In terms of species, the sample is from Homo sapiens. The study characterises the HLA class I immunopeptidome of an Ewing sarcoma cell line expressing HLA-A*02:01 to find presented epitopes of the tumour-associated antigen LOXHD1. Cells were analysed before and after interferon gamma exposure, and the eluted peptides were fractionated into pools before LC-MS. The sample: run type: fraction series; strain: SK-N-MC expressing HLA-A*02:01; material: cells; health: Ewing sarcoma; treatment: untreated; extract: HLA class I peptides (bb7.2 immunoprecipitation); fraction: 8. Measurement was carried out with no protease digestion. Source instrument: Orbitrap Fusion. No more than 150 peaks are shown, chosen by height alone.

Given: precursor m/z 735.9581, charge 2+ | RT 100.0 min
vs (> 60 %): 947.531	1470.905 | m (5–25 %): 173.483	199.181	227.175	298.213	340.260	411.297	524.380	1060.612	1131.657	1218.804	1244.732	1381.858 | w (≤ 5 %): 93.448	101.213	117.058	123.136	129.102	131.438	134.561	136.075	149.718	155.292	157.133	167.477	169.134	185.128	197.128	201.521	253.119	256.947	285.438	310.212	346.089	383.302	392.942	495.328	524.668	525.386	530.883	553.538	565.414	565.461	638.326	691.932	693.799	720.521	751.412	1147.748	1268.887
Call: LLLALPVLASRAYA
Confidence in the match: high
Could also be: none
Formula: C70H119N17O17
Monoisotopic mass: 1469.8970 Da
Precursor mass error: +3.2 ppm
Share of listed intensity explained: 86%
Backbone bonds with an ion: 9 of 13
Fragment matches:
m/z 947.531: y9
m/z 1470.905: p
m/z 1381.858: b13
m/z 1131.657: y11
m/z 524.380: b5
m/z 411.297: b4
m/z 227.175: b2
m/z 1060.612: y10
m/z 340.260: b3
m/z 1244.732: y12
m/z 298.213: int. LLA
m/z 199.181: a2
m/z 1218.804: b12
m/z 638.326: y6
m/z 185.128: int. LA
m/z 383.302: a4
m/z 169.134: int. PV-CO
m/z 253.119: y2
m/z 1147.748: b11
m/z 197.128: int. PV
m/z 136.075: immonium Y
m/z 751.412: y7
m/z 310.212: int. LPV
m/z 157.133: int. LA-CO
m/z 525.386: b5 isotope